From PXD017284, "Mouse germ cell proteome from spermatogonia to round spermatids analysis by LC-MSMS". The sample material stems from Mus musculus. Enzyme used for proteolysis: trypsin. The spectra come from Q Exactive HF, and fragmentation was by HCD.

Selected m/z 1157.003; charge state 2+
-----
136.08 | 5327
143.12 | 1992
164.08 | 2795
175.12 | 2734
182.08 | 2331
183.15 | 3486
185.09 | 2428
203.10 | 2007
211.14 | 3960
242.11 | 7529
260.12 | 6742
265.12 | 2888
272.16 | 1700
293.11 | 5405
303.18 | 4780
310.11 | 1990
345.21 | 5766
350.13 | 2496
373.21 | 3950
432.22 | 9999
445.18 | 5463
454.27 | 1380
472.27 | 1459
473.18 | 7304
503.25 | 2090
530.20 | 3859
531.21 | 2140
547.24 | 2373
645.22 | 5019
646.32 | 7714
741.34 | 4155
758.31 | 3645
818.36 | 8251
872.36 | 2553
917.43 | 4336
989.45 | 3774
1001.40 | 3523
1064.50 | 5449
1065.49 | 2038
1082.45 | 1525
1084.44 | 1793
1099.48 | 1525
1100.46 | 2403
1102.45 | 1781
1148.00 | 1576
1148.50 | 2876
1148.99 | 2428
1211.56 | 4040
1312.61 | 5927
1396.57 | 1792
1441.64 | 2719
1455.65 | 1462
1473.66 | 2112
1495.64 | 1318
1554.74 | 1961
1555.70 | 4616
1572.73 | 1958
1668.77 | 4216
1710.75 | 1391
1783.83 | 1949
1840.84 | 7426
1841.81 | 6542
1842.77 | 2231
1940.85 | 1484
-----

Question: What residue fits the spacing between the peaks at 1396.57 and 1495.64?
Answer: With a residue mass of 99.07, valine (V) matches the gap of 99.07.

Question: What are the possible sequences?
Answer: N[Deamidated]GYHGDLNETFFVGDVDEGAR (99%)

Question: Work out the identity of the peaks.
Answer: 136.08 is immonium Y, 175.12 is y1, 303.18 is y3, 310.11 is int. HGD, 432.22 is y4, 445.18 is a4, 473.18 is b4, 530.20 is b5, 547.24 is y5, 645.22 is b6, 646.32 is y6, 758.31 is b7, 818.36 is y8, 872.36 is b8, 917.43 is y9, 989.45 is y18++, 1001.40 is b9, 1064.50 is y10, 1084.44 is b10-H2O, 1099.48 is y20++, 1102.45 is b10, 1148.00 is parent-H2O++, 1148.50 is parent-NH3++, 1211.56 is y11, 1312.61 is y12, 1396.57 is b12, 1441.64 is y13, 1495.64 is b13, 1555.70 is y14, 1668.77 is y15, 1783.83 is y16, 1840.84 is y17

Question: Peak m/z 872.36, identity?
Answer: m/z 872.36: b8, the first 8 residues (NGYHGDLN), charge 1+.